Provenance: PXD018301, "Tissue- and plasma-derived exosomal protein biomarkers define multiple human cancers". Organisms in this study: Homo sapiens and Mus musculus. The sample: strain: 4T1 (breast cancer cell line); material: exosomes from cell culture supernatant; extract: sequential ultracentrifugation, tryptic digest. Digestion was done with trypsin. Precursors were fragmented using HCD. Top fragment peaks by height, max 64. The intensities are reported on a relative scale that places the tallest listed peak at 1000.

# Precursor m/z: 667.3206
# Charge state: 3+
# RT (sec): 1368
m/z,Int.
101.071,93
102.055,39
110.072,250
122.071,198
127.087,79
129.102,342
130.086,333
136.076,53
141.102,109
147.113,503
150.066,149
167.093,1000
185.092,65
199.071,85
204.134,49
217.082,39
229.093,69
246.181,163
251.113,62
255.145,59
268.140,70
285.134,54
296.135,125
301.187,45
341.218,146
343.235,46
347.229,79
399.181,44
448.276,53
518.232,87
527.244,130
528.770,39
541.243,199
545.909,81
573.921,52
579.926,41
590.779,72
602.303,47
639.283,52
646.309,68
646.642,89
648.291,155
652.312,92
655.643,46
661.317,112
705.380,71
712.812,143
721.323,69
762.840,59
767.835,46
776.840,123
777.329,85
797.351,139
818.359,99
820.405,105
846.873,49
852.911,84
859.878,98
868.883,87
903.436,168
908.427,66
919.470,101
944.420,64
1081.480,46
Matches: {"[Carbamidomethyl]-HTTERDFHVDEQTTVK": "55%", "H[Carbamidomethyl]TTERDFHVDEQTTVK": "30%"}
From protein: Alpha-1-antiproteinase (SERPINA1, P34955) | Neutral mass: 1998.940 Da
Ions assigned, assuming the first: 147.113 y_1, 246.181 y_2, 347.229 y_3, 448.276 y_4, 705.380 y_6, 820.405 y_7, 919.470 y_8, 528.770 y_9^2, 602.303 y_10^2, 852.911 y_14^2, 903.436 y_15^2, 296.135 b_2, 797.351 b_6, 399.181 b_6^2, 944.420 b_7, 1081.480 b_8, 541.243 b_8^2, 590.779 b_9^2, 648.291 b_10^2, 712.812 b_11^2, 776.840 b_12^2, 129.102 y_1-H2O, 130.086 y_1-NH3, 639.283 b_10-H2O^2, 767.835 b_12-H2O^2, 818.359 b_13-H2O^2, 868.883 b_14-H2O^2, 167.093 a_1, 268.140 a_2, 661.317 precursor-H2O^3, 285.134 internal FH, 101.071 imm(Q), 102.055 imm(E), 110.072 imm(H)